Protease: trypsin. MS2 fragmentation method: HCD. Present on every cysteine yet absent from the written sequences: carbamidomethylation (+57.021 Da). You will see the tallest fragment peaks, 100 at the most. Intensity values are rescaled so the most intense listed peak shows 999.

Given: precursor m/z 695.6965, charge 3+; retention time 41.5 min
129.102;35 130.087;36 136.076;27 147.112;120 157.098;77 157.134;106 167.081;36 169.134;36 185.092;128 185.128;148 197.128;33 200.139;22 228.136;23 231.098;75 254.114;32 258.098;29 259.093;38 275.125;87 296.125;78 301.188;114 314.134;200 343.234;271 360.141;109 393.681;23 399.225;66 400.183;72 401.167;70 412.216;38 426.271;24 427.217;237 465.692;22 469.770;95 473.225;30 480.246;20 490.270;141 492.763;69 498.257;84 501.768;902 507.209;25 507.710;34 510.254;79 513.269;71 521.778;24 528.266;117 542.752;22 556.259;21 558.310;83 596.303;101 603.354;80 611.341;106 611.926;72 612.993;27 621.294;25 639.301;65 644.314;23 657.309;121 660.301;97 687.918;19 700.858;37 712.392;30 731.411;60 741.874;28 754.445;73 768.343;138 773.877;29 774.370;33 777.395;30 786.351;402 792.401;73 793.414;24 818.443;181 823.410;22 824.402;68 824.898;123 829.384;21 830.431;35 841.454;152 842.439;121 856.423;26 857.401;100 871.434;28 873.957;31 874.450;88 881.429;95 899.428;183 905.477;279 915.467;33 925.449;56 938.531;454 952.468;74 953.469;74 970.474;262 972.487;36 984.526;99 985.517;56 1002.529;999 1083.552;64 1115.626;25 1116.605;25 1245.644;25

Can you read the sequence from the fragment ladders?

The precursor has m/z 695.6965 and charge 3+, which gives a neutral mass of 2084.068 Da.

The y-ion series, read from the C-terminus, with a start of 19.018 (water plus a proton):
y1 147.112: +128.094 = K
y3 343.234: +196.122 = possibly P + V (order not shown)
y4 490.270: +147.036 = M(+15.99)
y5 603.354: +113.084 = L/I
y6 731.411: +128.057 = Q
y7 818.443: +87.032 = S
y8 905.477: +87.034 = S
y9 1002.529: +97.052 = P
Mass difference, last y ion to MH+: 1082.55 = a gap that this step does not resolve

b series, N-terminal residue first, counted from a proton (1.007):
b2 185.128: +184.121 = possibly A + L/I (order not shown)
b ion 498.257: +313.129 = a gap that this step does not resolve
b ion 611.341: +113.084 = L/I
b ion 712.392: +101.051 = T
b ion 970.474: +258.082 = a gap consistent with E + E
b ion 1083.552: +113.078 = L/I

Partial sequence: [184.121 Da][313.129 Da]LT[258.082 Da]LPSSQLM(+15.99)[196.122 Da]K. Leu and Ile weigh the same, so both are written L.

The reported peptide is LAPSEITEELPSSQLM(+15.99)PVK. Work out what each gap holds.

The gap of 184.121 is LA, calculated 184.121.
The gap of 313.129 is PSE, calculated 313.127.
The gap of 258.082 is EE, calculated 258.085.
The gap of 196.122 is PV, calculated 196.121.
The whole peptide comes to 2084.071 Da, against 2084.068 measured.

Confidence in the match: confident, 99%
Annotated peaks:
147.112,y1
343.234,y3
490.270,y4
603.354,y5
731.411,y6
818.443,y7
905.477,y8
1002.529,y9
501.768,y9 2+
558.310,y10 2+
185.128,b2
498.257,b5
611.341,b6
712.392,b7
970.474,b9
1083.552,b10
129.102,y1-H2O
130.087,y1-NH3
426.271,y4-CH4SO
754.445,y7-CH4SO
938.531,y9-CH4SO
984.526,y9-H2O
469.770,y9-CH4SO 2+
492.763,y9-H2O 2+
480.246,b5-H2O
952.468,b9-H2O
157.134,a2
157.098,int. PS-CO
167.081,int. PS-H2O
169.134,int. PV-CO
185.092,int. PS
197.128,int. PV
231.098,int. TE
259.093,int. EE
296.125,int. PSE-H2O
314.134,int. PSE
360.141,int. TEE
400.183,int. PSSQ
427.217,int. PSEI
473.225,int. EITE
513.269,int. PSSQL
528.266,int. PSEIT
657.309,int. PSEITE
660.301,int. PSSQLM(+15.99)
953.469,b9-H2O isotope